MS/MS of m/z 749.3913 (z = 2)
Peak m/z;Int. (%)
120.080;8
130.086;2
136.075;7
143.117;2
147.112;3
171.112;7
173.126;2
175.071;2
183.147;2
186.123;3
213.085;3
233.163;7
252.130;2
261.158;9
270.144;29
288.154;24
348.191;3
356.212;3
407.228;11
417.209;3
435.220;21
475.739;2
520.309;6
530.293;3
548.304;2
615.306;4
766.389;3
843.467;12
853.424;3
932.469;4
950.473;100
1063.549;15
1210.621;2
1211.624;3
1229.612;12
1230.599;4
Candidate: SSLFLPSGSSSTSLK [99%]
PTMs: none
Mass error: -2.8 ppm
Bond coverage: 7 of 14
Species: Saccharomyces cerevisiae
Neutral mass: 1496.768 Da
Residues whose order the peaks leave open: G8-L14
Identified fragments:
  120.080 Imm-F
  130.086 y1-NH3
  147.112 y1
  175.071 b2
  233.163 int(LF-CO)
  261.158 int(LF)
  270.144 b3-H2O
  288.154 b3
  348.191 int(SLF)
  407.228 a4
  417.209 b4-H2O
  435.220 b4
  475.739 y10++
  520.309 a5
  530.293 b5-H2O
  548.304 b5
  766.389 y8
  853.424 y9
  932.469 y10-H2O
  950.473 y10
  1063.549 y11
  1210.621 y12
  1211.624 y12 isotope

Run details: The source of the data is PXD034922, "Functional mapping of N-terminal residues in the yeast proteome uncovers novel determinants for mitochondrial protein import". Species sampled: Saccharomyces cerevisiae. Digested with trypsin. Which instrument and fragmentation? Q Exactive and HCD.